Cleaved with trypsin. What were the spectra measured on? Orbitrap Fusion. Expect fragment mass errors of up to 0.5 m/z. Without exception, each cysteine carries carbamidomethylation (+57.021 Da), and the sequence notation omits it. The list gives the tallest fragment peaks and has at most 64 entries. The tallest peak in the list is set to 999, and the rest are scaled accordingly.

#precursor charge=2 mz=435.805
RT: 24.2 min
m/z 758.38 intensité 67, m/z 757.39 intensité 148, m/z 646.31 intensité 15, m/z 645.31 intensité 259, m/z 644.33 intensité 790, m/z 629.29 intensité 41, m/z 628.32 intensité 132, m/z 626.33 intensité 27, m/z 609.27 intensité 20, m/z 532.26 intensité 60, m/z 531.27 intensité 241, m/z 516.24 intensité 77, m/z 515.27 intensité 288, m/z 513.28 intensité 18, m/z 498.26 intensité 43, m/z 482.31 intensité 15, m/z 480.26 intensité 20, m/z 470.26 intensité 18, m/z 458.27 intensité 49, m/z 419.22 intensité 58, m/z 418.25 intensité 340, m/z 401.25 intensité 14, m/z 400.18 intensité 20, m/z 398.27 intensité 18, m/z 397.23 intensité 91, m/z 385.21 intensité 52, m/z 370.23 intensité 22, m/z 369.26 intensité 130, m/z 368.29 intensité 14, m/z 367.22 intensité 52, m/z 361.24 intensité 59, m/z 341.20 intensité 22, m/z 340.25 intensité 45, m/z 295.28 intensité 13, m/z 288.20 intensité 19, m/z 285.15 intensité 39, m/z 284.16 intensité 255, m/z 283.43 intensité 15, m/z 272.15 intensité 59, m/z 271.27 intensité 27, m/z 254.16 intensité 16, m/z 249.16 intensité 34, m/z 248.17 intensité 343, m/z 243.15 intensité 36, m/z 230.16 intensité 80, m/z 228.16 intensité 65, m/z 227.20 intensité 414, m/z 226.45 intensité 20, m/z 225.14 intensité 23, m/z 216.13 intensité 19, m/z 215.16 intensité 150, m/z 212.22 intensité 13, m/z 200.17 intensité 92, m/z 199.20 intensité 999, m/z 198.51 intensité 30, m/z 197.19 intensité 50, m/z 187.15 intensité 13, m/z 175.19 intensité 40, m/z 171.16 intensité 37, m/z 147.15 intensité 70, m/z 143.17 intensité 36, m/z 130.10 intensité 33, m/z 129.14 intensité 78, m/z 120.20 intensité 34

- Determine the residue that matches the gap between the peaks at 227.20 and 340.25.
  Here the gap is 113.05, a match for leucine or isoleucine (L/I) with its residue mass of 113.08.

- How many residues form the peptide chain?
  8 amino acid residues.

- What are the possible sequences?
  IILIGITK, 99%

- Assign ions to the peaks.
  129.14 -> y1-H2O, 147.15 -> y1, 199.20 -> a2, 227.20 -> b2, 230.16 -> y2-H2O, 248.17 -> y2, 340.25 -> b3, 361.24 -> y3, 418.25 -> y4, 419.22 -> y4 isotope, 531.27 -> y5, 532.26 -> y5 isotope, 626.33 -> y6-H2O, 644.33 -> y6, 645.31 -> y6 isotope, 757.39 -> y7, 758.38 -> y7 isotope